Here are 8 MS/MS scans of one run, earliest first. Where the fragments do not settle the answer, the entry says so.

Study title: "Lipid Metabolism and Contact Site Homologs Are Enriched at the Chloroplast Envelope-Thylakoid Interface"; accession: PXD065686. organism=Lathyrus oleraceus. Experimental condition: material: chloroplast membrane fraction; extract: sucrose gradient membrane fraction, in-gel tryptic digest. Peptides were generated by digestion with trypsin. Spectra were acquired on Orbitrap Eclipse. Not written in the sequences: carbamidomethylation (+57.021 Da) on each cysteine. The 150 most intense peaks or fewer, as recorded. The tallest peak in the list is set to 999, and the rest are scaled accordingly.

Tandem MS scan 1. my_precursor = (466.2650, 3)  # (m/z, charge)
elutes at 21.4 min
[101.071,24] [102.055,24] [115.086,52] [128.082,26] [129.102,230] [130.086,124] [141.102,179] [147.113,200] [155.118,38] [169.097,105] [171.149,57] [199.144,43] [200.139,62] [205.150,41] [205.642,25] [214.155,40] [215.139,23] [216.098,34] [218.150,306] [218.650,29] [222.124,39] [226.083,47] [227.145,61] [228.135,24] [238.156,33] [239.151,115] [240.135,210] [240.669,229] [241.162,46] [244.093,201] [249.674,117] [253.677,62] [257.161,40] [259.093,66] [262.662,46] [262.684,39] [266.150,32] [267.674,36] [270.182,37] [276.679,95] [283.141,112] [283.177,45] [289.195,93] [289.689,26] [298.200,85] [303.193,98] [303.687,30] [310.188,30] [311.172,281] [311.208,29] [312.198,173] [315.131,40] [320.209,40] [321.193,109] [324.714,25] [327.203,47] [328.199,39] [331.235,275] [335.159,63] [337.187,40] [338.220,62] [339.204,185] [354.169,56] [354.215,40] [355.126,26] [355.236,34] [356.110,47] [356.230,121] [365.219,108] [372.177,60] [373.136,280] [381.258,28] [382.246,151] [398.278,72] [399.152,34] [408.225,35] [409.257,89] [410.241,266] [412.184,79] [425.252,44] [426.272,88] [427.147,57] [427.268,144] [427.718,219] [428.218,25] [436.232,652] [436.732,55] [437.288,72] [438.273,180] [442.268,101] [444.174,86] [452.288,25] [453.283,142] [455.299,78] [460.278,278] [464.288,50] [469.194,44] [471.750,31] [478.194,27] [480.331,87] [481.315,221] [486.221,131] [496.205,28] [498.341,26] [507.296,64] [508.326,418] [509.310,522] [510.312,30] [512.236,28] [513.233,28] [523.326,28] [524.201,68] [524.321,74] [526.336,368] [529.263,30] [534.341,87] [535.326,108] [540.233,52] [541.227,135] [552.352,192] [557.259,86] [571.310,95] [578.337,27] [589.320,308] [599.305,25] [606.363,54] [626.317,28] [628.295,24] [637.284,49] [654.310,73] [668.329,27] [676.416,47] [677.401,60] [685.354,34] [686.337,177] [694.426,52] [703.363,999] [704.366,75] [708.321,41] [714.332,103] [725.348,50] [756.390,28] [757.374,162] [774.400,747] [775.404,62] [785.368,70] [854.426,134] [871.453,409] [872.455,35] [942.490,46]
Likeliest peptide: QKVVAPANEELAK
Confidence in the match: almost certain, 99%
Formula: C61H105N17O20 | Theoretical neutral mass: 1395.7722 Da | Precursor error: +0.7 ppm
Ions assigned: 101.071 is a1 | 102.055 is imm E | 129.102 is y1-H2O | 130.086 is y1-NH3 | 141.102 is internal AP-CO | 147.113 is y1 | 169.097 is internal AP | 171.149 is internal VV-CO | 199.144 is internal VV | 200.139 is y2-H2O | 216.098 is internal NE-CO | 218.150 is y2 | 226.083 is internal NE-H2O | 239.151 is b2-H2O | 240.135 is b2-NH3 | 244.093 is internal NE | 257.161 is b2 | 259.093 is internal EE | 270.182 is internal VVA | 283.141 is internal PAN | 303.193 is b6-H2O^2 | 303.687 is b6-NH3^2 | 312.198 is b6^2 | 315.131 is internal ANE | 331.235 is y3 | 338.220 is b3-H2O | 339.204 is b3-NH3 | 354.169 is internal EEL-H2O | 355.126 is internal NEE-H2O | 356.230 is b3 | 372.177 is internal EEL | 373.136 is internal NEE | 398.278 is internal KVVA | 412.184 is internal PANE | 427.718 is y8-NH3^2 | 428.218 is y8-NH3^2 iso1 | 436.232 is y8^2 | 436.732 is y8^2 iso1 | 437.288 is b4-H2O | 438.273 is b4-NH3 | 442.268 is y4-H2O | 444.174 is internal ANEE | 455.299 is b4 | 460.278 is y4 | 471.750 is y9^2 | 486.221 is internal NEEL | 498.341 is a5 | 508.326 is b5-H2O | 509.310 is b5-NH3 | 510.312 is b5-NH3 iso1 | 526.336 is b5 | 541.227 is internal PANEE | 571.310 is y5-H2O | 589.320 is y5 | 606.363 is b6-NH3 | 654.310 is internal PANEEL | 676.416 is b7-H2O | 677.401 is b7-NH3 | 685.354 is y6-H2O | 686.337 is y6-NH3 | 694.426 is b7 | 703.363 is y6 | 704.366 is y6 iso1 | 756.390 is y7-H2O | 757.374 is y7-NH3 | 774.400 is y7 | 775.404 is y7 iso1 | 854.426 is y8-NH3 | 871.453 is y8 | 872.455 is y8 iso1 | 942.490 is y9

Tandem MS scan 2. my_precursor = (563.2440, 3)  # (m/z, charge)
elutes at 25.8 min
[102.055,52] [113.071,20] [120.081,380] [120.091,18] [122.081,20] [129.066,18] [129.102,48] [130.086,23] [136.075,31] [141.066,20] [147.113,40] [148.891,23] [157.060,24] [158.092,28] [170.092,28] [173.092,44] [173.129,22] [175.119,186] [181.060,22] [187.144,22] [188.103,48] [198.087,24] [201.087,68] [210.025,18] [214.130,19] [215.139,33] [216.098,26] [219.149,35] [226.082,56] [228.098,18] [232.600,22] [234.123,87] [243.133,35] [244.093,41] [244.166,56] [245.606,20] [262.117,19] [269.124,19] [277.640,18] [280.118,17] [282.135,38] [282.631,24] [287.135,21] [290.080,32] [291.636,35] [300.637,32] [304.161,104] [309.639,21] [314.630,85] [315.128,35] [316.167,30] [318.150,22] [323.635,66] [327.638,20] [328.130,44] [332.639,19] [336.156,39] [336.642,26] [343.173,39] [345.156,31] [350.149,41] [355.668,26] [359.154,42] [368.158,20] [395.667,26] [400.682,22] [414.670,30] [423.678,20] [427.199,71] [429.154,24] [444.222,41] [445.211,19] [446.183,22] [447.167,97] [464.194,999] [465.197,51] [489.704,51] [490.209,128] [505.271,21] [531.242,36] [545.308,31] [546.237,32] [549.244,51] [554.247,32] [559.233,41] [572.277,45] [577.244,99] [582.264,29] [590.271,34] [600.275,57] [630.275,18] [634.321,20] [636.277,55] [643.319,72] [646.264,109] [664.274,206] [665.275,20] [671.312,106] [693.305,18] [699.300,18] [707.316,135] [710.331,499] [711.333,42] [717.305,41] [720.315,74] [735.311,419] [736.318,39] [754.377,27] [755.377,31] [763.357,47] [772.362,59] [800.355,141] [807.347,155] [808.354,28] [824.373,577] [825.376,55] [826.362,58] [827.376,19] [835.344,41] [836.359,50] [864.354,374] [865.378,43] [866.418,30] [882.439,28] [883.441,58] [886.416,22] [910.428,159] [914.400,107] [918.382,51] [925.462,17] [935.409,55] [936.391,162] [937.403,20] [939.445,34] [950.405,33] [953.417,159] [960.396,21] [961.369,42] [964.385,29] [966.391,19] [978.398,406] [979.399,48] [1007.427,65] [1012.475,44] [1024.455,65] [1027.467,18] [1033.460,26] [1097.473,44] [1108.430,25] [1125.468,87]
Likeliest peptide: unknown

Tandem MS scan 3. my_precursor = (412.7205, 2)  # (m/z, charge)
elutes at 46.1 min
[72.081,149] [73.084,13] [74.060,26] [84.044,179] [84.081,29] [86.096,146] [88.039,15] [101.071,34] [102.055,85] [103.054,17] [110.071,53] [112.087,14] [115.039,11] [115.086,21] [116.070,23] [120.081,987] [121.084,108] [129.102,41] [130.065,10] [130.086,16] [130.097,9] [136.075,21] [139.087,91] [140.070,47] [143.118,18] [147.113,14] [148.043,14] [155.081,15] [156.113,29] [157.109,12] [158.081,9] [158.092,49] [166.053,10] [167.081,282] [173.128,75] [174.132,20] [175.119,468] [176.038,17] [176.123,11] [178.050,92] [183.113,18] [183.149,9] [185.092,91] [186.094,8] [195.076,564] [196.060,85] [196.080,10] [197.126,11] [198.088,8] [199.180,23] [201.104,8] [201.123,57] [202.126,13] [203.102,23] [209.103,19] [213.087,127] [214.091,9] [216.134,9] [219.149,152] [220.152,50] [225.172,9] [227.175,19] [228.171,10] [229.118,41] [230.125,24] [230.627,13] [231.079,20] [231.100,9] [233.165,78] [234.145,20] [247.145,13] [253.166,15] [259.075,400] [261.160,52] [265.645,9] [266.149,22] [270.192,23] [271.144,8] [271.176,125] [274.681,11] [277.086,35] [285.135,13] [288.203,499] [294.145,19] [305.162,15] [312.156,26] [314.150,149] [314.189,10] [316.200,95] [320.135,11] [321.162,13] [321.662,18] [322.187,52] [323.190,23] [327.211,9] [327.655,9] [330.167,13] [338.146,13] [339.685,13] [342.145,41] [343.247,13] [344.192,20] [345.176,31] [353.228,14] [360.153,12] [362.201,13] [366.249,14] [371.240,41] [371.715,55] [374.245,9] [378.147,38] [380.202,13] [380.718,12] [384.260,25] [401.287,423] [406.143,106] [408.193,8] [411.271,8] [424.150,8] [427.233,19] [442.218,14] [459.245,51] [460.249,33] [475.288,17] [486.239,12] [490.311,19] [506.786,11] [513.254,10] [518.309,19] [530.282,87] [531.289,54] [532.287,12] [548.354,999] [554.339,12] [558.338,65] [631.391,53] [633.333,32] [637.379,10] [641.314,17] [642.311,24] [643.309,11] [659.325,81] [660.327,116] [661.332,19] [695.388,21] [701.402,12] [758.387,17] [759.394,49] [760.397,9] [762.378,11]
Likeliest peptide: no confident match

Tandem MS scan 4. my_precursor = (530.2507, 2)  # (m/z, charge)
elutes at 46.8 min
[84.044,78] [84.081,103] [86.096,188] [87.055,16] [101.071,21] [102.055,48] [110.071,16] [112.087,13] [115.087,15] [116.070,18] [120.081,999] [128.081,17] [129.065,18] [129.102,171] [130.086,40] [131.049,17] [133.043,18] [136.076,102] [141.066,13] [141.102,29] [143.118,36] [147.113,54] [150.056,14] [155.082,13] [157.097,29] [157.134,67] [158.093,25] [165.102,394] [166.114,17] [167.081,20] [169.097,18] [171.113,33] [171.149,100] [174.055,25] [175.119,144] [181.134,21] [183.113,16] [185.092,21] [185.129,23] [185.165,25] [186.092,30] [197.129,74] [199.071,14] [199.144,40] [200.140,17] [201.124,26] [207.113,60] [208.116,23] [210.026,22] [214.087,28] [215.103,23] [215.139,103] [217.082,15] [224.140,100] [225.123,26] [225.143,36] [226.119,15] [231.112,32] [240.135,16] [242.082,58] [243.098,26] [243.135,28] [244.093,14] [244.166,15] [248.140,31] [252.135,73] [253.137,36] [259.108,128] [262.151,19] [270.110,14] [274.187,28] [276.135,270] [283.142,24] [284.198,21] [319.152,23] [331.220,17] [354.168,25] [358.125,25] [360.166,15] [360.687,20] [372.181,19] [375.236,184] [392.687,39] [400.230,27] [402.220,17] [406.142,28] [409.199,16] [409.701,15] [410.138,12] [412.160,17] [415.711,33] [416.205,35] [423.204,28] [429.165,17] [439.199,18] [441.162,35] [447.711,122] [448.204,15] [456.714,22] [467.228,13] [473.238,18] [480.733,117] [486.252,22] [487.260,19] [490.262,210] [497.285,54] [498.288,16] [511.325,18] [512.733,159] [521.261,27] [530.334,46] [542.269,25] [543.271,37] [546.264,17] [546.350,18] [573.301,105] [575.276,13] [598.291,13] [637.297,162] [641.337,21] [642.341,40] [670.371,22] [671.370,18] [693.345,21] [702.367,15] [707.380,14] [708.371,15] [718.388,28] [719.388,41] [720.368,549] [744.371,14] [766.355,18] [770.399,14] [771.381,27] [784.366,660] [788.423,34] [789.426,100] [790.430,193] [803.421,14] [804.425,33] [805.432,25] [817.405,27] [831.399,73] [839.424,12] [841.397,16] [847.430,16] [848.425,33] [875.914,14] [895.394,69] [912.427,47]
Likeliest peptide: unidentified

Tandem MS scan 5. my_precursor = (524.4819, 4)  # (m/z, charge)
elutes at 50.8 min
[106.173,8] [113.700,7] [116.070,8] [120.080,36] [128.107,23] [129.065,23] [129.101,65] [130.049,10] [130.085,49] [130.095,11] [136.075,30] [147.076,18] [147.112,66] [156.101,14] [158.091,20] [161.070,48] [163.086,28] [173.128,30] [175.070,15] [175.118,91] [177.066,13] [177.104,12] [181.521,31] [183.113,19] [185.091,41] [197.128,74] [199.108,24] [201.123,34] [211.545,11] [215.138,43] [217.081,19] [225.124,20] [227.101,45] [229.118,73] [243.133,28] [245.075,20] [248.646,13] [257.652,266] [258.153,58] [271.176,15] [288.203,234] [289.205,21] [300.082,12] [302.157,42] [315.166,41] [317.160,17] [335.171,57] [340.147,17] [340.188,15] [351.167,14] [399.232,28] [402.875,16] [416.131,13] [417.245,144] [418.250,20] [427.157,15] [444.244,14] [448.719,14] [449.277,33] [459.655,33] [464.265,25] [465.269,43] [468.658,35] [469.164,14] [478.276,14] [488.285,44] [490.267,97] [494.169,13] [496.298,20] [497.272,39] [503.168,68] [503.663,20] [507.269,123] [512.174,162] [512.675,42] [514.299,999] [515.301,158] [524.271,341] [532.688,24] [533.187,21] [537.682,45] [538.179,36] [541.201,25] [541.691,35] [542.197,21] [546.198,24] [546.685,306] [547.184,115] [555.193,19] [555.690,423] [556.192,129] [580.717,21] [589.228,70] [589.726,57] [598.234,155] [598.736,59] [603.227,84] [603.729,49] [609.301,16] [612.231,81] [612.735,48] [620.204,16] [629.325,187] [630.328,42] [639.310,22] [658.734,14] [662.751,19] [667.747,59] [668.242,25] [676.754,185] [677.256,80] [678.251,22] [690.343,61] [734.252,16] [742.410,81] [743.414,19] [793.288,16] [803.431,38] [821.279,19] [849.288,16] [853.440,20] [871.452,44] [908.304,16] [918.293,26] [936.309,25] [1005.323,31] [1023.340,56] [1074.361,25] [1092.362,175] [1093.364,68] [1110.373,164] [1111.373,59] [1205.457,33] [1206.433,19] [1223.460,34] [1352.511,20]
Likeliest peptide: none found

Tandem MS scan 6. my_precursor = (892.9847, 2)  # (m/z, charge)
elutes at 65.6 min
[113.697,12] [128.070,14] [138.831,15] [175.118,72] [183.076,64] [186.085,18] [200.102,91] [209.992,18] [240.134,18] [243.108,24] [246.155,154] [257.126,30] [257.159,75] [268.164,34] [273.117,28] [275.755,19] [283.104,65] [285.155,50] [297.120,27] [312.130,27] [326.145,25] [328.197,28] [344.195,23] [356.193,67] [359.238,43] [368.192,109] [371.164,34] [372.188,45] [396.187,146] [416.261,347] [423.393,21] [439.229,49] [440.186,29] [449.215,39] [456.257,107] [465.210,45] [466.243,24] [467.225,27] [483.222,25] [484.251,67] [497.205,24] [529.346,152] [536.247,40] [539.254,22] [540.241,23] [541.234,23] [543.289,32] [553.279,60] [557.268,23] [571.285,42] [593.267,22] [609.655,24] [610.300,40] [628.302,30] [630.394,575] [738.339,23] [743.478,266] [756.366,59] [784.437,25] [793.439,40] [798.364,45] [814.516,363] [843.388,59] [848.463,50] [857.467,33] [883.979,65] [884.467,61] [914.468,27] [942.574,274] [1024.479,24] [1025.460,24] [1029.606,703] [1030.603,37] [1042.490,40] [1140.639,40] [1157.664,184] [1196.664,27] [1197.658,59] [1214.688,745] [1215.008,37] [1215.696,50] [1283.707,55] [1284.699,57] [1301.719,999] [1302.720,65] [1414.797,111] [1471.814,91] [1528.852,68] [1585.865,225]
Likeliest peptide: AQGGGLSGQSQAITLGIAR
Confidence in the match: almost certain, 99%
Formula: C74H129N25O26 | Theoretical neutral mass: 1783.9541 Da | Precursor error: +0.4 ppm
Ions assigned: 175.118 is y1 | 183.076 is b2-NH3 | 200.102 is b2 | 243.108 is internal QGG | 246.155 is y2 | 257.126 is b3 | 273.117 is internal SGQ | 285.155 is internal GGGL | 297.120 is b4-NH3 | 359.238 is y3 | 371.164 is b5 | 416.261 is y4 | 456.257 is a6 | 466.243 is b6-H2O | 467.225 is b6-NH3 | 484.251 is b6 | 529.346 is y5 | 543.289 is a7 | 553.279 is b7-H2O | 571.285 is b7 | 610.300 is b8-H2O | 628.302 is b8 | 630.394 is y6 | 743.478 is y7 | 756.366 is b9 | 784.437 is y17-H2O^2 | 793.439 is y17^2 | 814.516 is y8 | 843.388 is b10 | 848.463 is y18-H2O^2 | 857.467 is y18^2 | 883.979 is parent-H2O^2 | 884.467 is parent-NH3^2 | 942.574 is y9 | 1024.479 is b12-H2O | 1025.460 is b12-NH3 | 1029.606 is y10 | 1030.603 is y10 iso1 | 1042.490 is b12 | 1140.639 is y11-NH3 | 1157.664 is y11 | 1196.664 is y12-H2O | 1197.658 is y12-NH3 | 1214.688 is y12 | 1215.696 is y12 iso1 | 1283.707 is y13-H2O | 1284.699 is y13-NH3 | 1301.719 is y13 | 1302.720 is y13 iso1 | 1414.797 is y14 | 1471.814 is y15 | 1528.852 is y16 | 1585.865 is y17

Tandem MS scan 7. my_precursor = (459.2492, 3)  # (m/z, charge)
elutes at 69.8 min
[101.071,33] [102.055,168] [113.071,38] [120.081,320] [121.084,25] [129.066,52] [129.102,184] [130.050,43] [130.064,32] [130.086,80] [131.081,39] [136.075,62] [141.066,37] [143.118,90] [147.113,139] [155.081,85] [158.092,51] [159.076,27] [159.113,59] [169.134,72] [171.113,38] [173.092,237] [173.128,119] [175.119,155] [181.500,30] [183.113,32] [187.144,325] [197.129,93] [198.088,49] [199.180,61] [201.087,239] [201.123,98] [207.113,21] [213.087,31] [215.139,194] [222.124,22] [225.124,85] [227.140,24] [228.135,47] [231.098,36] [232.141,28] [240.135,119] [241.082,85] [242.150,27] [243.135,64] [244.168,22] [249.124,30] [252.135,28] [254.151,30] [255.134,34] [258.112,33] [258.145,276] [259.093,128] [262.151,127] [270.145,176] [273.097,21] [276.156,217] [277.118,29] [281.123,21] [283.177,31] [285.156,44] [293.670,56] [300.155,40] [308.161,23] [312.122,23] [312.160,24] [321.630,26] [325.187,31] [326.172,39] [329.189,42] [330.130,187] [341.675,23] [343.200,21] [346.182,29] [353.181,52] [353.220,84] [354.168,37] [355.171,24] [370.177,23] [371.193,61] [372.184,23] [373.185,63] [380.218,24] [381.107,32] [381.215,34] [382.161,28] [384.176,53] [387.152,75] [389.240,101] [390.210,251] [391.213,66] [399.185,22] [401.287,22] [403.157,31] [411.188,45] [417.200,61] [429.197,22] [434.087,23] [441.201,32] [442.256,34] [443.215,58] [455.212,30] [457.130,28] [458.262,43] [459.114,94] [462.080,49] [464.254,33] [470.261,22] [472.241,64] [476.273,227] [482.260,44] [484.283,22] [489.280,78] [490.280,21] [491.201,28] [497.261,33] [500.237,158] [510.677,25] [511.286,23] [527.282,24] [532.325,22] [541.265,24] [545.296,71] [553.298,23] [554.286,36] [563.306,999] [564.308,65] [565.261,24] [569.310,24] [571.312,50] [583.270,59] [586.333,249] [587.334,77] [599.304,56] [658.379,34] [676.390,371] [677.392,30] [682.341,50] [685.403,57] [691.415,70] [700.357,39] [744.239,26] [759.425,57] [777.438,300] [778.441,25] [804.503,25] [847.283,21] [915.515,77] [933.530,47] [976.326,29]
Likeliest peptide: AEELGVTLSSIEK
Confidence in the match: almost certain, 99%
Formula: C59H102N14O23 | Theoretical neutral mass: 1374.7242 Da | Precursor error: +1.1 ppm
Ions assigned: 102.055 is imm E | 129.102 is y1-H2O | 130.086 is y1-NH3 | 143.118 is internal LG-CO | 147.113 is y1 | 171.113 is internal LG | 173.092 is a2 | 173.128 is internal VT-CO | 183.113 is internal VT-H2O | 187.144 is internal TL-CO | 197.129 is internal TL-H2O | 201.087 is b2 | 201.123 is internal VT | 215.139 is internal TL | 225.124 is internal EL-H2O | 231.098 is internal EE-CO | 241.082 is internal EE-H2O | 243.135 is internal EL | 258.145 is y2-H2O | 259.093 is internal EE | 276.156 is y2 | 300.155 is internal ELG | 312.122 is b3-H2O | 330.130 is b3 | 380.218 is y7-H2O^2 | 389.240 is y3 | 417.200 is internal SSIE | 429.197 is internal EELG | 443.215 is b4 | 458.262 is y4-H2O | 472.241 is a5 | 476.273 is y4 | 500.237 is b5 | 545.296 is y5-H2O | 563.306 is y5 | 564.308 is y5 iso1 | 571.312 is a6 | 599.304 is b6 | 658.379 is y6-H2O | 676.390 is y6 | 677.392 is y6 iso1 | 682.341 is b7-H2O | 700.357 is b7 | 759.425 is y7-H2O | 777.438 is y7 | 778.441 is y7 iso1 | 915.515 is y9-H2O | 933.530 is y9

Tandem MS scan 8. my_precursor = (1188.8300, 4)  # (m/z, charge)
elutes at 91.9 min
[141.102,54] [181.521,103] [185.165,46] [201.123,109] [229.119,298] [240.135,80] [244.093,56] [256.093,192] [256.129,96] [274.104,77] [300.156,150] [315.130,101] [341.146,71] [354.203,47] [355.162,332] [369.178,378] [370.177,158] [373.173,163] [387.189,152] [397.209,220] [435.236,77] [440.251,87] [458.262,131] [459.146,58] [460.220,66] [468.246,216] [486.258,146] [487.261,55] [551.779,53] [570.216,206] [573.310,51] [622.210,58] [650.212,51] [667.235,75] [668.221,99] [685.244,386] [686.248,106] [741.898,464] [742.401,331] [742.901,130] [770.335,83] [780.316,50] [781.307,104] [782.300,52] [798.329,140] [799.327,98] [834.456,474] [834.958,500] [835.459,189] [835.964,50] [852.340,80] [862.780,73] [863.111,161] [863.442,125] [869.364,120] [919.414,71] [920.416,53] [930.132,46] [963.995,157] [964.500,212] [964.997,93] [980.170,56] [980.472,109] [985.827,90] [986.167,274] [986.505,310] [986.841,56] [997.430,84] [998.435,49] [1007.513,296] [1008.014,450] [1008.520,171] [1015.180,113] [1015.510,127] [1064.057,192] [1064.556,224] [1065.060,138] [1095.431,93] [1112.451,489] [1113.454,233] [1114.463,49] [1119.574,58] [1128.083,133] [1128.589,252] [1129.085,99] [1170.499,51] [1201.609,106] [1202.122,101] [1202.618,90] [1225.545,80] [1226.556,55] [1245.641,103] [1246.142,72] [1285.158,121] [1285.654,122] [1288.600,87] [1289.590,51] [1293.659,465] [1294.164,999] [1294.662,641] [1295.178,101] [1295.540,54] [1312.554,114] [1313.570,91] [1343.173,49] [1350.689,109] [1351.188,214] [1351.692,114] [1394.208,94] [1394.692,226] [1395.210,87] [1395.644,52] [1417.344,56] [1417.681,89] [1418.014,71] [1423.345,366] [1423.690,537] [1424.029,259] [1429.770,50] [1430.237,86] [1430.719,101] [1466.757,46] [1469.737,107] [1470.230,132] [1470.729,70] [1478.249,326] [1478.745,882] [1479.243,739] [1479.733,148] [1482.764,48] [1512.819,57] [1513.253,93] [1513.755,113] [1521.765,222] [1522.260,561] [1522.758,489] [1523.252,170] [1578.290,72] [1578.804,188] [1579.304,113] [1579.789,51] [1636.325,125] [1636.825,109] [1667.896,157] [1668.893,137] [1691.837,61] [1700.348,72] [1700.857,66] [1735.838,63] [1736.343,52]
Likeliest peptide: unassigned